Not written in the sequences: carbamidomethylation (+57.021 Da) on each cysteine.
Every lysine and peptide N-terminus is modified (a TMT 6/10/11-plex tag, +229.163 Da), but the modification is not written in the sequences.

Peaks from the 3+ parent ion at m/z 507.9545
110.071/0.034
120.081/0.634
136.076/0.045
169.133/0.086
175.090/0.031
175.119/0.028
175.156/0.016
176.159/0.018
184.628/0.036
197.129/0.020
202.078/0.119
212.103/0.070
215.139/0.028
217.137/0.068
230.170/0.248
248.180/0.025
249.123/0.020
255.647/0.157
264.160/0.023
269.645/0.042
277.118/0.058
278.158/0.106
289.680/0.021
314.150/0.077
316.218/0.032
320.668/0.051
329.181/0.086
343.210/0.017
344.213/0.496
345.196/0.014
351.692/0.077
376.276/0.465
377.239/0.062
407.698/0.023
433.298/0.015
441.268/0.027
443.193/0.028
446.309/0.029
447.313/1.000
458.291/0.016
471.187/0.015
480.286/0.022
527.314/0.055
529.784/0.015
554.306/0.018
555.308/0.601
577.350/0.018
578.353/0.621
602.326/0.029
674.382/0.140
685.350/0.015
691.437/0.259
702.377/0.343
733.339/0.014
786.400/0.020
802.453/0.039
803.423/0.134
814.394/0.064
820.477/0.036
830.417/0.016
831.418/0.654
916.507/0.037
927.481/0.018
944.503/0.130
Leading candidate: NPNFELMAK
Estimated confidence: 0.99
Mods: only the fixed ones; Molecular formula: C63[13C]8H114N14[15N]2O18S; Precursor mass error: -0.7 ppm; Intensity explained: 80%; Cleavages seen: 8 of 8; Residues whose order the peaks leave open: none
Fragment assignments:
447.313 y2
831.418 b5
120.081 F immonium
578.353 y3
555.308 b3
344.213 b1
376.276 y1
702.377 b4
691.437 y4
230.170 tag ion
674.382 a4
803.423 a5
944.503 b6
212.103 internal-PN
814.394 b5-NH3
277.118 internal-FE
527.314 a3
916.507 a6
820.477 y5
316.218 a1
441.268 b2
289.680 y3²⁺
249.123 internal-FE-CO
927.481 b6-NH3
685.350 b4-NH3

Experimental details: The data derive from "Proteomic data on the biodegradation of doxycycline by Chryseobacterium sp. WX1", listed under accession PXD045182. Species: Chryseobacterium sp. P567. The sample: strain: WX1; material: cells; time: 24 h; medium: doxycycline degradation medium. Digested with trypsin. Note that the data were acquired on Orbitrap Exploris 480 with HCD fragmentation.